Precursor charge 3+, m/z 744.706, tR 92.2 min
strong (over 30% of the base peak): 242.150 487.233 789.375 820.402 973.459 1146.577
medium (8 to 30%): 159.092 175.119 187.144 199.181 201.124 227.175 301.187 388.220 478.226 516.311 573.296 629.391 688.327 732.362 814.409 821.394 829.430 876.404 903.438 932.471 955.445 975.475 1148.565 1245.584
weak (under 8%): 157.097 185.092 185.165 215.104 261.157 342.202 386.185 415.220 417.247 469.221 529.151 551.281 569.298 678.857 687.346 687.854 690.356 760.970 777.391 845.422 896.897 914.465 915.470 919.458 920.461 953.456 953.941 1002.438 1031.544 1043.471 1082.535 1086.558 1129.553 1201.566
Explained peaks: y3+ +PGK (301.187), y4+ +S (388.220), y6+ +GQ (573.296), y7+ +N(+0.98) (688.327), y8+ +T (789.375), y9+ +S (876.404), y10+ +P (973.459), y10++ (487.233), y11+ +L (1086.558), y12+ +D (1201.566), b2+ +VG (157.097), b6+ (569.298), b7+ +Y (732.362), b9+ +SL (932.471), b10+ +V (1031.544), b11+ +D (1146.577), y8-H2O++ (386.185), y10-H2O+ (955.445), y10-H2O++ (478.226), b6-H2O+ (551.281), b9-H2O+ (914.465), int. SP (185.092), int. SL (201.124), int. VD (215.104), int. SLVD (415.220), b9-H2O+ 13C (915.470)
Matches:
* VGSPLDYSLVDLPSTN(+0.98)GQSPGK, probability 0.98
Elemental formula: C97H154N24O36
Monoisotopic mass: 2231.0958 Da
Protein: Remodeling and spacing factor 1 (RSF1, Q96T23)
Location: 1357-1378
Protein's organism: Homo sapiens
Neutral mass: 2231.096 Da
Residues whose order the peaks leave open: V1-G2, S3-D6, S8-L9, G17-Q18, P20-K22

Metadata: Organism of origin: Homo sapiens. Sample conditions: strain: U2OS; treatment: hydroxyurea; time: 2 h; extract: His10-SUMO-2 conjugate purification (denaturing). Proteins were digested with trypsin. Method used for fragmentation: HCD.